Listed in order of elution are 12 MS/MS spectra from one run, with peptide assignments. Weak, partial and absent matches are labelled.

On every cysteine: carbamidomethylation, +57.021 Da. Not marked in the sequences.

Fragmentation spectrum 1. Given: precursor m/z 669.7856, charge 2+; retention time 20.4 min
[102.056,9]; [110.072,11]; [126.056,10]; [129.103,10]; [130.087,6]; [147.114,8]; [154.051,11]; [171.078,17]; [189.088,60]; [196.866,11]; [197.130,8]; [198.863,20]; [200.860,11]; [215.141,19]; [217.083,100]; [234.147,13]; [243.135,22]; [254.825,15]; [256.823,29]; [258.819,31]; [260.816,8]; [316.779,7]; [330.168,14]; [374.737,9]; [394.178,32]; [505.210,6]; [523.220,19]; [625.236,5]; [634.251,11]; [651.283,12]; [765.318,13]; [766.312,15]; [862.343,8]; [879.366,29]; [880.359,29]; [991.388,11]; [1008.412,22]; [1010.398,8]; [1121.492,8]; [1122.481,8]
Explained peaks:
| m/z | ion |
|---|---|
| 147.11 | y1 |
| 234.15 | y2 |
| 394.18 | y3 |
| 523.22 | y4 |
| 651.28 | y5 |
| 765.32 | y6 |
| 879.37 | y7 |
| 1008.41 | y8 |
| 1121.49 | y9 |
| 217.08 | b2 |
| 330.17 | b3 |
| 129.10 | y1-H2O |
| 130.09 | y1-NH3 |
| 505.21 | y4-H2O |
| 634.25 | y5-NH3 |
| 862.34 | y7-NH3 |
| 991.39 | y8-NH3 |
| 189.09 | a2 |
| 215.14 | internal EL-CO |
| 243.14 | internal EL |
| 102.06 | imm E |
Possible peptides:
* SELENNQECSK as its M+1 isotope (prob. 90%)
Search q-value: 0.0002 | Measured neutral mass: 1337.557 Da (M+1 peak)

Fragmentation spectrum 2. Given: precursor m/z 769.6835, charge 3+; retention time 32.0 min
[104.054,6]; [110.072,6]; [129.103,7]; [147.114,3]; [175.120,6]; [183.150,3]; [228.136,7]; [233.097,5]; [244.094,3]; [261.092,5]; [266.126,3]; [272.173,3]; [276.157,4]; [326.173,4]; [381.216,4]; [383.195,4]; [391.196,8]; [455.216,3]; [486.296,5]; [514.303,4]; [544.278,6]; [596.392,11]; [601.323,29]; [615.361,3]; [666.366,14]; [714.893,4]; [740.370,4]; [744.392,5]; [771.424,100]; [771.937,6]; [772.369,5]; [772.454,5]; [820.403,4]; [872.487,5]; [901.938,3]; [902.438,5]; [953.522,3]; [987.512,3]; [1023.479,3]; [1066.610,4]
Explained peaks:
| m/z | ion |
|---|---|
| 175.12 | y1 |
| 514.30 | y4 |
| 744.39 | y6 |
| 872.49 | y7 |
| 987.51 | y8 |
| 820.40 | y13^2 |
| 901.94 | y14^2 |
| 1023.48 | y16^2 |
| 261.09 | b2 |
| 233.10 | a2 |
| 104.05 | imm M |
| 110.07 | imm H |
| 902.44 | y14^2 M+1 |
Possible peptides:
* MENEYKEEEHDKETPLER as its M+1 isotope (prob. 90%)
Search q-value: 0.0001 | Measured neutral mass: 2306.029 Da (M+1 peak)

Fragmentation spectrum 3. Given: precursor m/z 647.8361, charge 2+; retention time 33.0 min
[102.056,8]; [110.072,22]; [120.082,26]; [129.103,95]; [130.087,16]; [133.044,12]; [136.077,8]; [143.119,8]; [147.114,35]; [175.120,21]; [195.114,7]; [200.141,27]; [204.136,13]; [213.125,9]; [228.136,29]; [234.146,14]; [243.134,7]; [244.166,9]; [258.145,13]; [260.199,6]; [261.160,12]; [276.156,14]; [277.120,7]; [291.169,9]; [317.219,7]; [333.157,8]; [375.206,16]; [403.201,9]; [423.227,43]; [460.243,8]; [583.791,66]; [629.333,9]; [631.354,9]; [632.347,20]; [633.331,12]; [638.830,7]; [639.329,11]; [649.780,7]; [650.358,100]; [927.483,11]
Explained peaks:
| m/z | ion |
|---|---|
| 147.11 | y1 |
| 234.15 | y2 |
| 460.24 | y4 |
| 632.35 | b5 |
| 129.10 | y1-H2O |
| 130.09 | y1-NH3 |
| 102.06 | imm E |
| 120.08 | imm F |
Possible peptides:
* KLEFNSNPESK as its M+2 isotope (prob. 75%)
* KVDTLDYSPEK (prob. 10%)
The evidence is split between these peptides.
Measured neutral mass: 1293.658 Da (M+2 peak)

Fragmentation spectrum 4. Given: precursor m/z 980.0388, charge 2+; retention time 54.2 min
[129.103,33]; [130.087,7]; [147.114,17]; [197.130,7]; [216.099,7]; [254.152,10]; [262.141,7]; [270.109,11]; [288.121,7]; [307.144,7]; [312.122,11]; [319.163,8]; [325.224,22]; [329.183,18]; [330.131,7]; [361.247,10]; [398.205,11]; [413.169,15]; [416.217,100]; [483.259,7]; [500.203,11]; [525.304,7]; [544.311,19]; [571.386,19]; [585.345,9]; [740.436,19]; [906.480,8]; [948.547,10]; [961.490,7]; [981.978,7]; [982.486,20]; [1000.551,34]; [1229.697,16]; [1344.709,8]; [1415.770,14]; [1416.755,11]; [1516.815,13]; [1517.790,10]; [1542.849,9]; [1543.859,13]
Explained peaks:
| m/z | ion |
|---|---|
| 147.11 | y1 |
| 262.14 | y2 |
| 319.16 | y3 |
| 416.22 | y4 |
| 544.31 | y5 |
| 740.44 | y7 |
| 1000.55 | y9 |
| 1229.70 | y11 |
| 1344.71 | y12 |
| 1415.77 | y13 |
| 1516.82 | y14 |
| 329.18 | b4 |
| 1542.85 | b15 |
| 906.48 | b18^2 |
| 129.10 | y1-H2O |
| 130.09 | y1-NH3 |
| 398.21 | y4-H2O |
| 254.15 | b3-H2O |
| 525.30 | b6-H2O |
| 197.13 | internal PV |
| 270.11 | internal PGD |
| 288.12 | internal TAD |
| 325.22 | internal PVK |
| 585.35 | internal PYPVK |
| 1543.86 | b15 M+1 |
Possible peptides:
* ASLGLTADTKPYPVKPGDK as its M+1 isotope (prob. 99%)
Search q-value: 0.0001 | Measured neutral mass: 1958.063 Da (M+1 peak)

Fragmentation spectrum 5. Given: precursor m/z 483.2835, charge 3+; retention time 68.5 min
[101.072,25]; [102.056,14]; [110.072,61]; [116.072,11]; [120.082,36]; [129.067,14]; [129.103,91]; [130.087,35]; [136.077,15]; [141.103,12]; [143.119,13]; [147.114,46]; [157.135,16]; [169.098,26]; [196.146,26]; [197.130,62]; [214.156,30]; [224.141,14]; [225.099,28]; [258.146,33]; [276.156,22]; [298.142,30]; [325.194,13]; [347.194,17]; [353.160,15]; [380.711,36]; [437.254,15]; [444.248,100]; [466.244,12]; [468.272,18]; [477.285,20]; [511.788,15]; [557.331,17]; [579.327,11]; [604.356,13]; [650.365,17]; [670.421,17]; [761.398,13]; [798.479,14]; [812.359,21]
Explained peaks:
| m/z | ion |
|---|---|
| 147.11 | y1 |
| 276.16 | y2 |
| 347.19 | y3 |
| 444.25 | y4 |
| 557.33 | y5 |
| 670.42 | y6 |
| 798.48 | y7 |
| 468.27 | y8^2 |
| 511.79 | y9^2 |
| 650.37 | b6 |
| 129.10 | y1-H2O |
| 130.09 | y1-NH3 |
| 258.15 | y2-H2O |
| 224.14 | b2-H2O |
| 761.40 | b7-NH3 |
| 380.71 | b7-H2O^2 |
| 437.25 | b8-H2O^2 |
| 101.07 | a1 |
| 214.16 | a2 |
| 477.29 | parent-H2O^3 |
| 141.10 | internal PA-CO |
| 169.10 | internal PA |
| 225.10 | internal SH |
| 298.14 | internal PAE |
| 353.16 | internal SHQ |
| 466.24 | internal LSHQ |
| 102.06 | imm E |
| 110.07 | imm H |
Possible peptides:
* QLALSHQLLPAEK (prob. 99%)
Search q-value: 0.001 | Measured neutral mass: 1446.829 Da

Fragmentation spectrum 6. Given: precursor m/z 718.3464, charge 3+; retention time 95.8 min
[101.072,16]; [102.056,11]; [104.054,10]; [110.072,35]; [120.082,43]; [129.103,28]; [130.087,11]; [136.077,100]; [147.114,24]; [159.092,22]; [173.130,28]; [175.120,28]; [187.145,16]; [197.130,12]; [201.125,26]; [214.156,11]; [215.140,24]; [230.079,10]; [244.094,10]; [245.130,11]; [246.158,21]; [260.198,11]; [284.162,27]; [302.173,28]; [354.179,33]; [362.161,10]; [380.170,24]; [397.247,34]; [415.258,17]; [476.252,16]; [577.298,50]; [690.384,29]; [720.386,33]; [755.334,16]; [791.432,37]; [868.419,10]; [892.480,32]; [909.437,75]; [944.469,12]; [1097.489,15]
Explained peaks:
| m/z | ion |
|---|---|
| 175.12 | y1 |
| 246.16 | y2 |
| 476.25 | y4 |
| 577.30 | y5 |
| 690.38 | y6 |
| 791.43 | y7 |
| 892.48 | y8 |
| 380.17 | b3 |
| 755.33 | b6 |
| 868.42 | b7 |
| 1097.49 | b9 |
| 362.16 | b3-H2O |
| 187.15 | internal TL-CO |
| 197.13 | internal TL-H2O |
| 215.14 | internal TL |
| 230.08 | internal ND |
| 245.13 | internal PF |
| 101.07 | imm Q |
| 102.06 | imm E |
| 104.05 | imm M |
| 110.07 | imm H |
| 120.08 | imm F |
| 136.08 | imm Y |
Possible peptides:
* NQHPFMLNDYTTLTTEAR as its M+1 isotope (prob. 99%)
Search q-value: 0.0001 | Measured neutral mass: 2152.017 Da (M+1 peak)

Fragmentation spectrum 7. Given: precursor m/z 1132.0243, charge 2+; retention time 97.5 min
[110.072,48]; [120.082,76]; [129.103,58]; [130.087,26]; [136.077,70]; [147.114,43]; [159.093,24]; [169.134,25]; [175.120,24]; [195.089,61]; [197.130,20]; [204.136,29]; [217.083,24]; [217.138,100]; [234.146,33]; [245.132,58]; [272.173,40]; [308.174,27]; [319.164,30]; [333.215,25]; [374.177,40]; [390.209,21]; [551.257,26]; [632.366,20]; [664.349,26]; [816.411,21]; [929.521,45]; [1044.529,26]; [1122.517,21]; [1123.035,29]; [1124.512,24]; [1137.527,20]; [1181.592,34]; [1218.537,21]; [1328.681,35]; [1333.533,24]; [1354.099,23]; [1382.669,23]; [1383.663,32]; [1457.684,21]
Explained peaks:
| m/z | ion |
|---|---|
| 147.11 | y1 |
| 234.15 | y2 |
| 333.22 | y3 |
| 929.52 | y9 |
| 1044.53 | y10 |
| 1181.59 | y11 |
| 217.08 | b2 |
| 1333.53 | b11 |
| 129.10 | y1-H2O |
| 130.09 | y1-NH3 |
| 1122.52 | parent-H2O^2 |
| 110.07 | imm H |
| 120.08 | imm F |
| 159.09 | imm W |
Possible peptides:
* SESDTWFDIHDPATNNVVSK as its M+1 isotope (prob. 90%)
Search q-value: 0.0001 | Measured neutral mass: 2262.034 Da (M+1 peak)

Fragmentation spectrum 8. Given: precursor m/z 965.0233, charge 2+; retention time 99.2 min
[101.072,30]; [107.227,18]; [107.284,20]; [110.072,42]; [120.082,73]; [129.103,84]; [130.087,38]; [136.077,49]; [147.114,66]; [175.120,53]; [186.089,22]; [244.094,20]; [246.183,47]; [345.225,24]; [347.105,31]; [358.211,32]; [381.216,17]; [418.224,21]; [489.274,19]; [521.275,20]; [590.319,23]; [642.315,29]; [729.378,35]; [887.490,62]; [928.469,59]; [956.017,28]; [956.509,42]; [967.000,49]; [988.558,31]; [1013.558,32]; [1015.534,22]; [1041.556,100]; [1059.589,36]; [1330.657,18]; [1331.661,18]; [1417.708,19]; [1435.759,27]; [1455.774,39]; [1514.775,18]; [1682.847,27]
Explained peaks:
| m/z | ion |
|---|---|
| 147.11 | y1 |
| 246.18 | y2 |
| 489.27 | y4 |
| 590.32 | y5 |
| 887.49 | y8 |
| 418.22 | b3 |
| 928.47 | b8 |
| 1041.56 | b9 |
| 1682.85 | b15 |
| 129.10 | y1-H2O |
| 130.09 | y1-NH3 |
| 1013.56 | a9 |
| 956.02 | parent-NH3^2 |
| 244.09 | internal NE |
| 642.32 | internal PSLTNE |
| 120.08 | imm F |
Possible peptides:
* FRNPIGNEIPSLTNEVK as its M+1 isotope (prob. 90%)
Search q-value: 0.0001 | Measured neutral mass: 1928.032 Da (M+1 peak)

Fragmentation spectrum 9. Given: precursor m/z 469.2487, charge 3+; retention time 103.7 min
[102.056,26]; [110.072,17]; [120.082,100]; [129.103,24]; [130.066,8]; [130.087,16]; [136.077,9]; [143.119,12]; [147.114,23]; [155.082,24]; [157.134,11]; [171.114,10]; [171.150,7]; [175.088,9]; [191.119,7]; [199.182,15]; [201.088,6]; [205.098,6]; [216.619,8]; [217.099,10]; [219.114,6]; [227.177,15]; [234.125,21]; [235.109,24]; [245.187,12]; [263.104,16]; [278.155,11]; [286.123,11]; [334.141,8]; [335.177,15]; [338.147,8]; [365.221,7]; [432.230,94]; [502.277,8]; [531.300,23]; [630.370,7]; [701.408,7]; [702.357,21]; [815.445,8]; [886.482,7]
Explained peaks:
| m/z | ion |
|---|---|
| 147.11 | y1 |
| 278.16 | y2 |
| 335.18 | y3 |
| 432.23 | y4 |
| 216.62 | y4^2 |
| 531.30 | y5 |
| 630.37 | y6 |
| 701.41 | y7 |
| 205.10 | b2 |
| 129.10 | y1-H2O |
| 130.09 | y1-NH3 |
| 143.12 | internal GL-CO |
| 155.08 | internal PG |
| 171.11 | internal GL |
| 201.09 | internal AE |
| 286.12 | internal PGM |
| 102.06 | imm E |
| 120.08 | imm F |
Possible peptides:
* FGLEGAEAVVPGMK as its M+1 isotope (prob. 99%)
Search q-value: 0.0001 | Measured neutral mass: 1404.724 Da (M+1 peak)

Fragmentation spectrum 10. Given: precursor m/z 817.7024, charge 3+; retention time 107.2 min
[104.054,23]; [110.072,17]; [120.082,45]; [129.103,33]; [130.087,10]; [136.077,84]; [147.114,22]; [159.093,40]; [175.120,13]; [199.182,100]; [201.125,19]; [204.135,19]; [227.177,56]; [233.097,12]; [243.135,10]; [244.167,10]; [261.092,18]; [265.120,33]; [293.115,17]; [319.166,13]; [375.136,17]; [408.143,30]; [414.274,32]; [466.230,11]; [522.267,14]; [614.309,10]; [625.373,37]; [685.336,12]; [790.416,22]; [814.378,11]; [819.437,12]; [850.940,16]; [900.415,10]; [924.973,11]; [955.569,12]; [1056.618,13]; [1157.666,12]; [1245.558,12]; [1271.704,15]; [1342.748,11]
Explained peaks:
| m/z | ion |
|---|---|
| 175.12 | y1 |
| 522.27 | y4 |
| 685.34 | y5 |
| 814.38 | y6 |
| 1245.56 | y10 |
| 900.42 | y15^2 |
| 293.12 | b2 |
| 408.14 | b3 |
| 265.12 | a2 |
| 110.07 | imm H |
| 120.08 | imm F |
| 136.08 | imm Y |
Possible peptides:
* YEDIEGVFNHSCAIEYPSYR as its M+2 isotope (prob. 90%)
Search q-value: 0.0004 | Measured neutral mass: 2450.085 Da (M+2 peak)

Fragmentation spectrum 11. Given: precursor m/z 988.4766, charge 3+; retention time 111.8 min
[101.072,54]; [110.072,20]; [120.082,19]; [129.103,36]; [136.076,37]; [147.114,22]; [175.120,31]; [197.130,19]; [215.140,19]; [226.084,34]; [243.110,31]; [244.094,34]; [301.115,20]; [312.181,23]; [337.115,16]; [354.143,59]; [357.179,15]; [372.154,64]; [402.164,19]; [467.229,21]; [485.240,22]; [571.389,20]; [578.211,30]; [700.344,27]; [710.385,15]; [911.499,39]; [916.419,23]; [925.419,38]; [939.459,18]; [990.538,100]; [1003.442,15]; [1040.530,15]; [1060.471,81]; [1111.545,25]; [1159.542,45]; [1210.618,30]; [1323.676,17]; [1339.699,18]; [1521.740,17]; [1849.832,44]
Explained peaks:
| m/z | ion |
|---|---|
| 175.12 | y1 |
| 312.18 | y2 |
| 700.34 | y6 |
| 916.42 | y8 |
| 1003.44 | y9 |
| 1060.47 | y10 |
| 1159.54 | y11 |
| 1849.83 | y17 |
| 925.42 | y17^2 |
| 244.09 | b2 |
| 372.15 | b3 |
| 485.24 | b4 |
| 226.08 | b2-H2O |
| 354.14 | b3-H2O |
| 467.23 | b4-H2O |
| 197.13 | internal LT-H2O |
| 215.14 | internal LT |
| 243.11 | internal NQ |
| 301.12 | internal AND |
| 402.16 | internal TAND |
| 578.21 | internal PSYDD |
| 101.07 | imm Q |
| 110.07 | imm H |
| 136.08 | imm Y |
Possible peptides:
* ENQILTANDLPSYDDIVGSSEGTTEHR as its M+2 isotope (prob. 85%)
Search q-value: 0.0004 | Measured neutral mass: 2962.408 Da (M+2 peak)

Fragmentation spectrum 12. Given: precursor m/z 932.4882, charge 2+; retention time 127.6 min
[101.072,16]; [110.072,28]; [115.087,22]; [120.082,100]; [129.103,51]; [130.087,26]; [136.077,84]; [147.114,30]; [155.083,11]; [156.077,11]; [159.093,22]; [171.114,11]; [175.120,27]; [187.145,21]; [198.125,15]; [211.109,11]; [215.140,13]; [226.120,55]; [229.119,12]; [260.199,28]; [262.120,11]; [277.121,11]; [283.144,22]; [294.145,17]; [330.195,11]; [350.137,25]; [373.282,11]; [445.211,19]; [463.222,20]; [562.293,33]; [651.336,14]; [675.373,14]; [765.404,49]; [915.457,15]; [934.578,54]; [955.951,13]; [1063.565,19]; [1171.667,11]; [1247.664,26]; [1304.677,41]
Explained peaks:
| m/z | ion |
|---|---|
| 147.11 | y1 |
| 260.20 | y2 |
| 651.34 | y5 |
| 1063.57 | y9 |
| 1247.66 | y11 |
| 1304.68 | y12 |
| 765.40 | y14^2 |
| 171.11 | b2 |
| 129.10 | y1-H2O |
| 130.09 | y1-NH3 |
| 155.08 | internal GP |
| 187.15 | internal TL-CO |
| 198.13 | internal PQ-CO |
| 215.14 | internal TL |
| 226.12 | internal PQ |
| 229.12 | internal DI |
| 277.12 | internal FE |
| 283.14 | internal PQG |
| 101.07 | imm Q |
| 120.08 | imm F |
| 136.08 | imm Y |
Possible peptides:
* IGYPQGPSPTTLFEDIK as its M+1 isotope (prob. 99%)
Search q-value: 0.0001 | Measured neutral mass: 1862.962 Da (M+1 peak)

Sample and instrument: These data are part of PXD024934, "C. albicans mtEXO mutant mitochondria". Organism of origin: Candida albicans. Sample conditions: material: isolated mitochondria; extract: FASP trypsin digest. Protease used: trypsin. The instrument was LTQ Orbitrap Elite, and the fragmentation method was HCD.